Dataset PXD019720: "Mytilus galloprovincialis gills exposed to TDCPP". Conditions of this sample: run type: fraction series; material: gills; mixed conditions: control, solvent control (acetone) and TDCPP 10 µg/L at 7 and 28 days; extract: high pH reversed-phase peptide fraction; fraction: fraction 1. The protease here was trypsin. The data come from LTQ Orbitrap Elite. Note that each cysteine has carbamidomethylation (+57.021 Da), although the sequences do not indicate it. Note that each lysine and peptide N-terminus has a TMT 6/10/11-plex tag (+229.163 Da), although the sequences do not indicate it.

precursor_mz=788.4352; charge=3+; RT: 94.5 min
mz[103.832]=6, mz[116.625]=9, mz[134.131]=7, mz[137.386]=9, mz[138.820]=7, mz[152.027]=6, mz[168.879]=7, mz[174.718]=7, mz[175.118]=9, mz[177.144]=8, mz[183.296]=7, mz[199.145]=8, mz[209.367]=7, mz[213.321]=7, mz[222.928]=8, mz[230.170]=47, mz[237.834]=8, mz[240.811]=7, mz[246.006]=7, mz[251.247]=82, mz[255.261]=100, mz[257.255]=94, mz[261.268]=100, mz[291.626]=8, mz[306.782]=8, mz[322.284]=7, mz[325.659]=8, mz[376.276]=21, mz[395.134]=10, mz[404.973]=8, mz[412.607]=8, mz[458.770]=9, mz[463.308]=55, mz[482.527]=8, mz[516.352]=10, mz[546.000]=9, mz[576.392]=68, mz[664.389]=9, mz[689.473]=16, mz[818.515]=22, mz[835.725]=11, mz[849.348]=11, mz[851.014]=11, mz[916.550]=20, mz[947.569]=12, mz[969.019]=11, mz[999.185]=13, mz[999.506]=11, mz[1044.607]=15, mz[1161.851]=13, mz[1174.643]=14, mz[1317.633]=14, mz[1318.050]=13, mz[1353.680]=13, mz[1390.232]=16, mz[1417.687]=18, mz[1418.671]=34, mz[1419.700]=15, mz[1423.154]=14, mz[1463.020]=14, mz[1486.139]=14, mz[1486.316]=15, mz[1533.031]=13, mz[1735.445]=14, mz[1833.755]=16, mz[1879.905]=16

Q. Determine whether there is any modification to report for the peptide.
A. Negative.

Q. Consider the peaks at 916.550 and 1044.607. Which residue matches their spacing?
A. The gap amounts to 128.057; the matching residue is glutamine (Q) at residue mass 128.059.

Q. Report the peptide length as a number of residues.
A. Its length is 14 residues.

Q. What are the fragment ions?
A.
ion	m/z
whole tag	230.170
y1	376.276
y2	463.308
y3	576.392
y4	689.473
y5	818.515
b4	916.550
y6	947.569
b5	1044.607

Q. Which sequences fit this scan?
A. KEAEQEENEEILSK [0.99]